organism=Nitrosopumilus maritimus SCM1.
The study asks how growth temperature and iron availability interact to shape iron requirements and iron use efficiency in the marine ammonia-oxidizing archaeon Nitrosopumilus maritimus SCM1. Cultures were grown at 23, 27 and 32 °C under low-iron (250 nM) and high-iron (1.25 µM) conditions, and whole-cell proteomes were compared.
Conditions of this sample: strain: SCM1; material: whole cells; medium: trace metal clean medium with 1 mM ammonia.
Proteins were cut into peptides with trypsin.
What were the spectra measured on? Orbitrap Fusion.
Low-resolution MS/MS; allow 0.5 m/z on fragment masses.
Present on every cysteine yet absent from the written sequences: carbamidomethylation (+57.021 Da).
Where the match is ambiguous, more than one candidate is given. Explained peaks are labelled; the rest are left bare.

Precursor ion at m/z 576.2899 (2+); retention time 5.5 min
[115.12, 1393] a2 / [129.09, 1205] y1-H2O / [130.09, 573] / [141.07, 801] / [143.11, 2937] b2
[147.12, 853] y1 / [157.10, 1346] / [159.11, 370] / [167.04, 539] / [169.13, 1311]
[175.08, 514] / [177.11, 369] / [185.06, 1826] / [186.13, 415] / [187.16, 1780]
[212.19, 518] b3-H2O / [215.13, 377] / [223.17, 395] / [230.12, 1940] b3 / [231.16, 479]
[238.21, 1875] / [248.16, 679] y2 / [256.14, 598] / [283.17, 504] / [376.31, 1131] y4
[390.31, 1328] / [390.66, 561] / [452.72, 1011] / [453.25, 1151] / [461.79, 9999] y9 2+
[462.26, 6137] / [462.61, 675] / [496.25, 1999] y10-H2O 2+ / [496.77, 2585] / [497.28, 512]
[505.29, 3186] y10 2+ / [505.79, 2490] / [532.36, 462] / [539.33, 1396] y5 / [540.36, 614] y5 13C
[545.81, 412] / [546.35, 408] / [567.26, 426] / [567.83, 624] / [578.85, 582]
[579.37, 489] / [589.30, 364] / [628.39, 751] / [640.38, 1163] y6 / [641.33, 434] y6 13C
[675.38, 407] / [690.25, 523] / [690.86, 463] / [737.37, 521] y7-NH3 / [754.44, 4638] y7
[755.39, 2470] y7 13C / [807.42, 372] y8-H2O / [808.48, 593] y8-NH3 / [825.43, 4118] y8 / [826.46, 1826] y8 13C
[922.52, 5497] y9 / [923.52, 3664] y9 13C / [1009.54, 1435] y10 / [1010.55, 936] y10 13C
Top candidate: AASPANTYGATK, secure
Mods: none
Molecular formula: C49H78N14O18
Intensity explained: 60%
Backbone bonds with an ion: 9 of 11
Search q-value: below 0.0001
Order not fixed by the main ion series: G9-A10